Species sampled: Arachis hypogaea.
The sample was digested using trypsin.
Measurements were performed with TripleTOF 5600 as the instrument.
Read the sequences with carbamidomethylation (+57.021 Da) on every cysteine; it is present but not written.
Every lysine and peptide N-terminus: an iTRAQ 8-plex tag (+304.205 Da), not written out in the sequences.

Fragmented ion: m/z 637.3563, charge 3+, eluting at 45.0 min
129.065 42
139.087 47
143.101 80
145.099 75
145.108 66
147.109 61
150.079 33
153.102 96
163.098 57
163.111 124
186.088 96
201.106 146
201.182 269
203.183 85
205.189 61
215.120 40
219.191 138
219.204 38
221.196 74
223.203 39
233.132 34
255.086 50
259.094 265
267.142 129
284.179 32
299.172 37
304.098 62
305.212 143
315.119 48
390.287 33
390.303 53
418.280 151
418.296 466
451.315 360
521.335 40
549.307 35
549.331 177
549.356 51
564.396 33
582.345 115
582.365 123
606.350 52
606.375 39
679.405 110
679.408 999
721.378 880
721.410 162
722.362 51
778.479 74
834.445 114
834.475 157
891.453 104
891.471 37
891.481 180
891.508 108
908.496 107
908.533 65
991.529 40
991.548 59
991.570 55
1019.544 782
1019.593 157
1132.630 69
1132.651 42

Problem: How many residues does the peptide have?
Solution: 12 amino acid residues.

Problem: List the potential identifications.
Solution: {"LMGDLGQIVPMK": "99%"}

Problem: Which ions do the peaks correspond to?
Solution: 186.088 internal GQ; 299.172 internal LGQ; 304.098 internal MGD; 305.212 whole tag; 390.303 a1; 418.296 b1; 451.315 y1; 521.335 a2; 549.331 b2; 582.365 y2; 606.350 b3; 679.408 y3; 721.378 b4; 778.479 y4; 834.475 b5; 891.481 b6; 991.548 a7; 1019.544 b7; 1019.593 y6; 1132.630 b8